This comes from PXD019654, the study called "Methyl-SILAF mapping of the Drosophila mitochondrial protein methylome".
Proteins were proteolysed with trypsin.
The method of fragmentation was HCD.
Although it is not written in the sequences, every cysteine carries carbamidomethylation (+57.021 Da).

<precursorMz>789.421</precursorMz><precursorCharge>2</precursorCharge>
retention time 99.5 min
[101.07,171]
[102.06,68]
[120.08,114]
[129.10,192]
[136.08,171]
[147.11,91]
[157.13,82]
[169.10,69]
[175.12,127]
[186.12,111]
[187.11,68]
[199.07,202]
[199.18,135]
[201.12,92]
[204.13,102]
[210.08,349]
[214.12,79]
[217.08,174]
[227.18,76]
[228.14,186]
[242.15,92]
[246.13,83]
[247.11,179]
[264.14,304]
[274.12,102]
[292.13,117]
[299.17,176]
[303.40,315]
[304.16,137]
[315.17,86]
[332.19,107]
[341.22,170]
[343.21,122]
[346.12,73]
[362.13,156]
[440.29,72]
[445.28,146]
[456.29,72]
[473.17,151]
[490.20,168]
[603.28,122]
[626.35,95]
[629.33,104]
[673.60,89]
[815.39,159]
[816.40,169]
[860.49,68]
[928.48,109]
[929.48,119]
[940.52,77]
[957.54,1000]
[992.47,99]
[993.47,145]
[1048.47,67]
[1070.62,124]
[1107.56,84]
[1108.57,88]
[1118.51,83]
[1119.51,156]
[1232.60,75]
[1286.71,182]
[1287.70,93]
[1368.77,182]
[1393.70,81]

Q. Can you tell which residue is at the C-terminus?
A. That is lysine (K).

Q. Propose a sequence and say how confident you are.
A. QYSELPTNSLLQGK
P(correct): 90%

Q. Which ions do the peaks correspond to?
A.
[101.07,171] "a1"
[102.06,68] "immonium E"
[120.08,114] "none"
[129.10,192] "y1-H2O"
[136.08,171] "immonium Y"
[147.11,91] "y1"
[157.13,82] "none"
[169.10,69] "none"
[175.12,127] "none"
[186.12,111] "y2-H2O"
[187.11,68] "y2-NH3"
[199.07,202] "none"
[199.18,135] "none"
[201.12,92] "none"
[204.13,102] "y2"
[210.08,349] "none"
[214.12,79] "none"
[217.08,174] "none"
[227.18,76] "none"
[228.14,186] "none"
[242.15,92] "none"
[246.13,83] "none"
[247.11,179] "none"
[264.14,304] "a2"
[274.12,102] "b2-H2O"
[292.13,117] "b2"
[299.17,176] "internal-LQG"
[303.40,315] "none"
[304.16,137] "none"
[315.17,86] "y3-NH3"
[332.19,107] "y3"
[341.22,170] "none"
[343.21,122] "none"
[346.12,73] "none"
[362.13,156] "b3-NH3"
[440.29,72] "none"
[445.28,146] "y4"
[456.29,72] "none"
[473.17,151] "none"
[490.20,168] "b4-H2O"
[603.28,122] "b5-H2O"
[626.35,95] "internal-PTNSLL"
[629.33,104] "none"
[673.60,89] "none"
[815.39,159] "none"
[816.40,169] "none"
[860.49,68] "y8"
[928.48,109] "none"
[929.48,119] "none"
[940.52,77] "none"
[957.54,1000] "y9"
[992.47,99] "none"
[993.47,145] "none"
[1048.47,67] "none"
[1070.62,124] "y10"
[1107.56,84] "none"
[1108.57,88] "none"
[1118.51,83] "none"
[1119.51,156] "none"
[1232.60,75] "none"
[1286.71,182] "y12"
[1287.70,93] "none"
[1368.77,182] "none"
[1393.70,81] "none"

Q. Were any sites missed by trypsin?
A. No site was missed.

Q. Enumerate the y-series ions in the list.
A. y1, y2, y3, y4, y8, y9, y10 and y12.